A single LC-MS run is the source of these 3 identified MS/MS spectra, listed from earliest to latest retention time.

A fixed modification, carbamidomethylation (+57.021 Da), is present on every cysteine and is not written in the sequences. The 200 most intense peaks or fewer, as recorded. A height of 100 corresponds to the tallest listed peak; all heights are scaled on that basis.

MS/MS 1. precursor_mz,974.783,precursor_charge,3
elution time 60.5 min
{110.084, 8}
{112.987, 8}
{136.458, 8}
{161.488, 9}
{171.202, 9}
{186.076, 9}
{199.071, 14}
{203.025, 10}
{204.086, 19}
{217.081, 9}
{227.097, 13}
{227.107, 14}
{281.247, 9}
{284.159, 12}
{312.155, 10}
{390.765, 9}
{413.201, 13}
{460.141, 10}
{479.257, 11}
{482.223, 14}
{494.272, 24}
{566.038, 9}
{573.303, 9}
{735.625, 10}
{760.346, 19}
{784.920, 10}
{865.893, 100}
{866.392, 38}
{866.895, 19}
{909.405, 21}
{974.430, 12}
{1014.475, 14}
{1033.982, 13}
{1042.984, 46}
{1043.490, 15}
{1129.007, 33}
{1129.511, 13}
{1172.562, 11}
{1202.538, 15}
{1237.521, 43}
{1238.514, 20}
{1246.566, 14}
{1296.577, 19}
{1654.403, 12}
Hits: {"ESLTSFGN(+0.98)GPLSPGGPGKPGGGGGGSGSSSMSR as its M+1 isotope": "probable"}
Mods: deamidation on N8
Bond coverage: 11 of 32
Measured neutral mass: 2921.327 Da (M+1 peak)
Fragment annotation: 1237.521 -> y15, 760.346 -> y18(2+), 865.893 -> y21(2+), 909.405 -> y22(2+), 1014.475 -> y24(2+), 1042.984 -> y25(2+), 1129.007 -> y27(2+), 1202.538 -> y28(2+), 1296.577 -> y30(2+), 217.081 -> b2, 1033.982 -> b24(2+), 199.071 -> b2-H2O, 312.155 -> b3-H2O, 413.201 -> b4-H2O, 494.272 -> internal PGGPGK, 866.392 -> y21(2+) iso1, 866.895 -> y21(2+) iso2, 1043.490 -> y25(2+) iso1, 1129.511 -> y27(2+) iso1, 1238.514 -> y15 iso1

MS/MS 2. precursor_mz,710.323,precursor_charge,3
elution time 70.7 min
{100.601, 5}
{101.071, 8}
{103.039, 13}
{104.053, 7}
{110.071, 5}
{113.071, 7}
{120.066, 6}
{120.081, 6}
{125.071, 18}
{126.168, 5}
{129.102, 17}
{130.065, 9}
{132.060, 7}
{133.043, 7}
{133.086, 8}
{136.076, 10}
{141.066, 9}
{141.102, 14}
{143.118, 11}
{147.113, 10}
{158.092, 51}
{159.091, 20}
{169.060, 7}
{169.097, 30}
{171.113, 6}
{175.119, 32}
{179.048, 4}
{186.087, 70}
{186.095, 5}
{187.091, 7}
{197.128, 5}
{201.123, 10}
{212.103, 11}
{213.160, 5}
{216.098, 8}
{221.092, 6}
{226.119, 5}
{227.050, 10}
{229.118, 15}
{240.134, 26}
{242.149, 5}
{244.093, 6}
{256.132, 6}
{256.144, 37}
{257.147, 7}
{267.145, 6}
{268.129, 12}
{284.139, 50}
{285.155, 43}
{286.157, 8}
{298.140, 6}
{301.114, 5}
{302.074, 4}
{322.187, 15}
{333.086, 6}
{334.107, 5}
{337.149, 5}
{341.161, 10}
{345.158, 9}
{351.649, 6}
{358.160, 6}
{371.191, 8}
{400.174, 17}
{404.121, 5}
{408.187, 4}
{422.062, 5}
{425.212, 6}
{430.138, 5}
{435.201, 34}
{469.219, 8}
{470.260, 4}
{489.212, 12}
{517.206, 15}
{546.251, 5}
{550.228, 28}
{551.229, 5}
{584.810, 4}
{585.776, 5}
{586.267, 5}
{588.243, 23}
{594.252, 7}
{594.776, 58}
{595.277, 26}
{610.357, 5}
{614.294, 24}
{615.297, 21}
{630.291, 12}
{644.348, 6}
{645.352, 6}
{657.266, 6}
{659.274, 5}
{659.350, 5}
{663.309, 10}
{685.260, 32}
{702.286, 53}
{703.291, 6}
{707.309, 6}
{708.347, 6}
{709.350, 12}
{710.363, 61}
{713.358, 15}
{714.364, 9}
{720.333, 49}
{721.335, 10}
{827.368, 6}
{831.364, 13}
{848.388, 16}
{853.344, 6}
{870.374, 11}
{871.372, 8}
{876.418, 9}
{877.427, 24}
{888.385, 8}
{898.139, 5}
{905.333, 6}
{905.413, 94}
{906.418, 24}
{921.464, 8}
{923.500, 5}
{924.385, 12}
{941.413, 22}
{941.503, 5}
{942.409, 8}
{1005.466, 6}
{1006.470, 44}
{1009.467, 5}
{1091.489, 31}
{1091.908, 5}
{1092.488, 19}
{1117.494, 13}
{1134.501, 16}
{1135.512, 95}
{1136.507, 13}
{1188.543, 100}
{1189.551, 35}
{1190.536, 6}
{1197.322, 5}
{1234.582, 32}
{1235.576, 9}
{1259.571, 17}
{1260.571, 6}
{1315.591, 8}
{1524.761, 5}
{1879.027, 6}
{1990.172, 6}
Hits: {"AGDCLANPAAPWGQGIDMER": "confident"}
Mods: only the fixed ones
Bond coverage: 15 of 19
Measured neutral mass: 2127.947 Da
Peptide ends: one end was not made by the enzyme
Fragment annotation: 175.119 -> y1, 435.201 -> y3, 550.228 -> y4, 663.309 -> y5, 720.333 -> y6, 848.388 -> y7, 905.413 -> y8, 1091.489 -> y9, 546.251 -> y9(2+), 1188.543 -> y10, 594.776 -> y10(2+), 1259.571 -> y11, 630.291 -> y11(2+), 244.093 -> b3, 404.121 -> b4, 517.206 -> b5, 588.243 -> b6, 702.286 -> b7, 870.374 -> b9, 941.413 -> b10, 158.092 -> y1-NH3, 831.364 -> y7-NH3, 888.385 -> y8-NH3, 585.776 -> y10-H2O(2+), 586.267 -> y10-NH3(2+), 685.260 -> b7-NH3, 853.344 -> b9-NH3, 924.385 -> b10-NH3, 101.071 -> a2, 216.098 -> a3, 489.212 -> a5, 141.102 -> internal PA-CO, 143.118 -> internal GI-CO, 169.097 -> internal PA, 171.113 -> internal GI, 186.087 -> internal AN, 201.123 -> internal ID-CO, 212.103 -> internal NP, 229.118 -> internal ID, 240.134 -> internal PAA, 256.144 -> internal PW-CO, 284.139 -> internal PW, 333.086 -> internal GDC, 341.161 -> internal PWG, 345.158 -> internal CLA, 469.219 -> internal PWGQ, 104.053 -> imm M, 133.043 -> imm C(cam), 159.091 -> imm W, 187.091 -> internal AN iso1, 257.147 -> internal PW-CO iso1, 551.229 -> y4 iso1, 595.277 -> y10(2+) iso1, 703.291 -> b7 iso1, 721.335 -> y6 iso1, 871.372 -> b9 iso1, 906.418 -> y8 iso1, 942.409 -> b10 iso1, 1092.488 -> y9 iso1, 1189.551 -> y10 iso1, 1260.571 -> y11 iso1

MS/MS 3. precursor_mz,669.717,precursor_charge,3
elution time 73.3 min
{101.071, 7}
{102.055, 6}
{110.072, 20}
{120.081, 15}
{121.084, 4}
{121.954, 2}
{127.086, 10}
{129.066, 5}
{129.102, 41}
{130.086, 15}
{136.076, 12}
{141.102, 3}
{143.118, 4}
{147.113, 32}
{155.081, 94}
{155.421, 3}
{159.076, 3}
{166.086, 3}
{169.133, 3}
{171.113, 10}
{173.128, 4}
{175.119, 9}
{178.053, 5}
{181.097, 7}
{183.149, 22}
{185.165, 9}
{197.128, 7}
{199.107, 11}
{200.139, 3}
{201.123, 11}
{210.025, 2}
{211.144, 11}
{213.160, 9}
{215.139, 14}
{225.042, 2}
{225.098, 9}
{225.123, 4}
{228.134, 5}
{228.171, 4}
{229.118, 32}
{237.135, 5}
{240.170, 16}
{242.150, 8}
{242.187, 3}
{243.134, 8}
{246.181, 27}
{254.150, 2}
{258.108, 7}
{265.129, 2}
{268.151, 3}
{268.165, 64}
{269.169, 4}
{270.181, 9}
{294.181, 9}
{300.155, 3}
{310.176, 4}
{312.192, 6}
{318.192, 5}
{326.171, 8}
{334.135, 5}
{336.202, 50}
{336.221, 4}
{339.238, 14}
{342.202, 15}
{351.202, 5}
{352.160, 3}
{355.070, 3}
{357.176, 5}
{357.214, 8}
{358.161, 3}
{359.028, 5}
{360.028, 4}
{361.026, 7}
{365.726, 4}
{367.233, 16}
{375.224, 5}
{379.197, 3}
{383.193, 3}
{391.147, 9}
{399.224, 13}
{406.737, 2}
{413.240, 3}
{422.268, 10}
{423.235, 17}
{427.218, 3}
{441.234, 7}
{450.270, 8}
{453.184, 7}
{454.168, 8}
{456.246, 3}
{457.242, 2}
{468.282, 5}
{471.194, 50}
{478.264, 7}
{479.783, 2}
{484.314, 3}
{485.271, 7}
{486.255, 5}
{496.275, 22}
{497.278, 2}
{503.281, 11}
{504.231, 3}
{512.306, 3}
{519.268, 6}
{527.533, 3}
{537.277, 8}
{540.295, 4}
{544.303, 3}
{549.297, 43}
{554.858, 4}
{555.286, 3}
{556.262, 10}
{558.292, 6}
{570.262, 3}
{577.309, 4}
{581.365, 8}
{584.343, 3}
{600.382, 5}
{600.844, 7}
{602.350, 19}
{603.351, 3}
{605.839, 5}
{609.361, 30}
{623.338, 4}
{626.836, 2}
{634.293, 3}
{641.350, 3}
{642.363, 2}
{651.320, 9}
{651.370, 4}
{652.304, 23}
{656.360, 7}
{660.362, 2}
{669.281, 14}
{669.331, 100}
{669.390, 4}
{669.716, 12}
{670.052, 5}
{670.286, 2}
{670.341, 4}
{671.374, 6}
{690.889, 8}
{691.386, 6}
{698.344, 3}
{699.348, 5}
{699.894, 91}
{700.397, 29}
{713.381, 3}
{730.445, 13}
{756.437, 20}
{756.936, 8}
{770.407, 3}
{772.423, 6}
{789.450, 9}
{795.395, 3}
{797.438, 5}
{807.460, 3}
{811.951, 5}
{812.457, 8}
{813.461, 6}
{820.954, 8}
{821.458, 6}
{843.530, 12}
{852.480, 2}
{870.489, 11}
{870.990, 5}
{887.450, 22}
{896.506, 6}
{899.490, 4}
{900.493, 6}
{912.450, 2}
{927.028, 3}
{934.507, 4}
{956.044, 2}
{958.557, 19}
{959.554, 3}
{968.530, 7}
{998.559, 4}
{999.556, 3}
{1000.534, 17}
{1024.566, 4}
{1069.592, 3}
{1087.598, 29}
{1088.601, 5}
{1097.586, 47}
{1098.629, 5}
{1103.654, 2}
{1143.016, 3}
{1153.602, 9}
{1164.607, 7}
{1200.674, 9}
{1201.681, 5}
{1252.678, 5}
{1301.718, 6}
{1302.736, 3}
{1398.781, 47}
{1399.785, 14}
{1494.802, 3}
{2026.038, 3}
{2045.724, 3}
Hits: {"PGIVELPTLEDLKVQEVK": "confident"}
Mods: none
Bond coverage: 16 of 17
Measured neutral mass: 2006.129 Da
Peptide ends: one end was not made by the enzyme
Fragment annotation: 147.113 -> y1, 246.181 -> y2, 375.224 -> y3, 503.281 -> y4, 602.350 -> y5, 730.445 -> y6, 365.726 -> y6(2+), 843.530 -> y7, 422.268 -> y7(2+), 958.557 -> y8, 479.783 -> y8(2+), 1087.598 -> y9, 544.303 -> y9(2+), 1200.674 -> y10, 600.844 -> y10(2+), 1301.718 -> y11, 651.370 -> y11(2+), 1398.781 -> y12, 699.894 -> y12(2+), 756.437 -> y13(2+), 820.954 -> y14(2+), 870.489 -> y15(2+), 927.028 -> y16(2+), 155.081 -> b2, 268.165 -> b3, 367.233 -> b4, 496.275 -> b5, 609.361 -> b6, 807.460 -> b8, 1164.607 -> b11, 129.102 -> y1-H2O, 130.086 -> y1-NH3, 228.171 -> y2-H2O, 357.214 -> y3-H2O, 485.271 -> y4-H2O, 486.255 -> y4-NH3, 584.343 -> y5-H2O, 1069.592 -> y9-H2O, 642.363 -> y11-H2O(2+), 690.889 -> y12-H2O(2+), 811.951 -> y14-H2O(2+), 478.264 -> b5-H2O, 789.450 -> b8-H2O, 127.086 -> a2, 240.170 -> a3, 339.238 -> a4, 468.282 -> a5, 581.365 -> a6, 669.716 -> prec(3+), 143.118 -> internal GI-CO, 171.113 -> internal GI, 181.097 -> internal PT-H2O, 183.149 -> internal LP-CO, 185.165 -> internal IV-CO, 197.128 -> internal TL-H2O, 199.107 -> internal PT, 200.139 -> internal VQ-CO, 201.123 -> internal VE-CO, 211.144 -> internal LP, 213.160 -> internal IV, 215.139 -> internal TL, 225.123 -> internal EL-H2O, 228.134 -> internal VQ, 229.118 -> internal VE, 242.187 -> internal LK, 243.134 -> internal EL, 258.108 -> internal QE, 270.181 -> internal GIV, 294.181 -> internal LPT-H2O, 312.192 -> internal LPT, 342.202 -> internal IVE, 357.176 -> internal VQE, 358.161 -> internal LED, 399.224 -> internal GIVE, 441.234 -> internal ELPT, 456.246 -> internal VQEV, 556.262 -> internal PTLED, 101.071 -> imm Q, 102.055 -> imm E, 269.169 -> b3 iso1, 497.278 -> b5 iso1, 603.351 -> y5 iso1, 670.052 -> prec(3+) iso1, 691.386 -> y12-H2O(2+) iso1, 700.397 -> y12(2+) iso1, 756.936 -> y13(2+) iso1, 812.457 -> y14-H2O(2+) iso1, 821.458 -> y14(2+) iso1, 870.990 -> y15(2+) iso1, 959.554 -> y8 iso1, 1088.601 -> y9 iso1, 1201.681 -> y10 iso1, 1399.785 -> y12 iso1

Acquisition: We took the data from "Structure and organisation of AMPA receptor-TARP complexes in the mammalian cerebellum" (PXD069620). The origin of the sample is Sus scrofa domesticus. The sample: material: cerebellar synaptosome AMPA receptor complexes; treatment: GluA4 nanobody (Nb74) pull-down. The peptides come from proteins digested with trypsin. Instrument used: Q Exactive Plus. Fragmentation used: HCD.